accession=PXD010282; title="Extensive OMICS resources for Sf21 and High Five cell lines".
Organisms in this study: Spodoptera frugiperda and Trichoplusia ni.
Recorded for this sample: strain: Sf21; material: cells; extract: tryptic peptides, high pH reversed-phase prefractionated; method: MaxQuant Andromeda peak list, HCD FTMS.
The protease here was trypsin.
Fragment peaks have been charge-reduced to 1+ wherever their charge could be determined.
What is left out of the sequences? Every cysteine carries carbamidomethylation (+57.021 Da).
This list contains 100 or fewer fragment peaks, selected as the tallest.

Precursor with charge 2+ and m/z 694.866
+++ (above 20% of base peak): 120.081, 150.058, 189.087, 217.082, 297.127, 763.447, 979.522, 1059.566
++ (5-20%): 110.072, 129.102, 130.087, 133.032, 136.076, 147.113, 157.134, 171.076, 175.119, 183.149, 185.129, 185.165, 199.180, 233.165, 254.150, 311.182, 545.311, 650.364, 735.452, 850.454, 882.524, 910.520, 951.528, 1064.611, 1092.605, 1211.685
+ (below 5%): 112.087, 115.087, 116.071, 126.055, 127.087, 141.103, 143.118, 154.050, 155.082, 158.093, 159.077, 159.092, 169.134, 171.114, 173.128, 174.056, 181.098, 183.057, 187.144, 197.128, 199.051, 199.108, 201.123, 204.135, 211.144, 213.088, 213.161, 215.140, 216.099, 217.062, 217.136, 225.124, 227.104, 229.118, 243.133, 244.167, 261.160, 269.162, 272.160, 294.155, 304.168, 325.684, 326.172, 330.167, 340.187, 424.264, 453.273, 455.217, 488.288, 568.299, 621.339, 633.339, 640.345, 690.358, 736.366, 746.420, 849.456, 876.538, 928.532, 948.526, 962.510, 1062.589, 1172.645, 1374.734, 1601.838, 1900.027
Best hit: SELPGRPLELFM
Confidence in the match: 99%
PTMs: none | Calculated monoisotopic mass: 1387.7170 Da | Explained intensity: 60% | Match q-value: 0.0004 | Protein match: small monomeric GTPase (LOC118268202, A0A2H1WAN2) | Location: 161-172 | Precursor neutral mass: 1387.717 Da | Residues whose order the peaks leave open: S1-E2, G5-R6, P7-E9
Assigned peaks: immonium R-NH3 at 112.087, immonium F at 120.081, int(PG-CO) at 127.087, y1+ at 150.058, int(PG) at 155.082, int(LP-CO) at 183.149, a2+ at 189.087, int(LP) at 211.144, int(EL-CO) at 215.140, b2+ at 217.082, int(EL-H2O) at 225.124, int(LF-CO) at 233.165, int(EL) at 243.133, int(LF) at 261.160, y2+ at 297.127, int(PGR) at 311.182, b3+ at 330.167, int(ELP) at 340.187, int(LPGR) at 424.264, int(PLEL) at 453.273, b6+ at 640.345, int(PGRPLE) at 650.364, a9+ at 951.528, y8+ at 962.510, b9+ at 979.522, y9+ at 1059.566, a10+ at 1064.611, b10+ at 1092.605, y10+ at 1172.645